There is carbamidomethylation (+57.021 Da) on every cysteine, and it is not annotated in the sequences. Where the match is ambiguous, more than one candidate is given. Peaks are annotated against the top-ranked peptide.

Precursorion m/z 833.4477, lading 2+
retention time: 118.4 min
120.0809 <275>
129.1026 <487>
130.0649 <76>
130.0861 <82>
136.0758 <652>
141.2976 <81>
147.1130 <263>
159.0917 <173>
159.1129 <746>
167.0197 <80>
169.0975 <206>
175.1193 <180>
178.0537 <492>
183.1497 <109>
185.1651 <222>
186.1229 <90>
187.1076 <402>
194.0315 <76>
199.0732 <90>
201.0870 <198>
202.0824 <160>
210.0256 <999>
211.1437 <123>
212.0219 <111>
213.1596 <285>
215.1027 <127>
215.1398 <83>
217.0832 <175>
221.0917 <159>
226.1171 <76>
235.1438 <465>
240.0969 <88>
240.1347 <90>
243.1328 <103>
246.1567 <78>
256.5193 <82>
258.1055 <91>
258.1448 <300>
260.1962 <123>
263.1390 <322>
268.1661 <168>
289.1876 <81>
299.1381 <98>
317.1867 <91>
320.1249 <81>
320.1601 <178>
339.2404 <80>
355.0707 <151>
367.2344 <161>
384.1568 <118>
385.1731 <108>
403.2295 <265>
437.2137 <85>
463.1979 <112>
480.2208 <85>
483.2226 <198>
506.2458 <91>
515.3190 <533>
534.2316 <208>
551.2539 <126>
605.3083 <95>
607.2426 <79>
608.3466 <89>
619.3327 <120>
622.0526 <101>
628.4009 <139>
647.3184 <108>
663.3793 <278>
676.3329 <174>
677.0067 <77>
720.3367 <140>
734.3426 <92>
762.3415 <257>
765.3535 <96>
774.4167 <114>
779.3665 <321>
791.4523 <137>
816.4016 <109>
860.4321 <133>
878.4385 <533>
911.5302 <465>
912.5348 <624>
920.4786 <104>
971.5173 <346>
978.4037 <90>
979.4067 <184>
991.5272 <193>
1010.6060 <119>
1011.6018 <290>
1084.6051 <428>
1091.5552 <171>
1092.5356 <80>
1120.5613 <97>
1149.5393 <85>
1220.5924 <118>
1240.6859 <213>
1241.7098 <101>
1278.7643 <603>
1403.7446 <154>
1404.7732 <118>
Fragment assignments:
y1 +K	147.1130
y2 +I	260.1962
y5 +PSA	515.3190
y6 +L	628.4009
y9 +NND	971.5173
y10 +L	1084.6051
y12 +GV	1240.6859
y13 +Y	1403.7446
b2 +VY	263.1390
b4 +YG	483.2226
y1-H2O	129.1026
y1-NH3	130.0861
a2	235.1438
immonium Y	136.0758
Top candidate: VYYGVLNNDLPSAIK
Confidence: near certain
Other candidates: none in contention
Mods: none
Chemical formula: C77H120N18O23
Precursor error: +2.1 ppm
Intensity explained: 22%
Cleavages seen: 9 of 14
Observed mass: 1664.881 Da
Residues the ladder does not order: V1-Y2, N7-D9, P11-A13

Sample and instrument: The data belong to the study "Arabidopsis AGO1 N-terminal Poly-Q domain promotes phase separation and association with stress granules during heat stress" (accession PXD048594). organism=Arabidopsis thaliana. Sample details: material: seedlings, GFP immunoprecipitate. Protein digestion was performed with trypsin. MS used: Q Exactive Plus.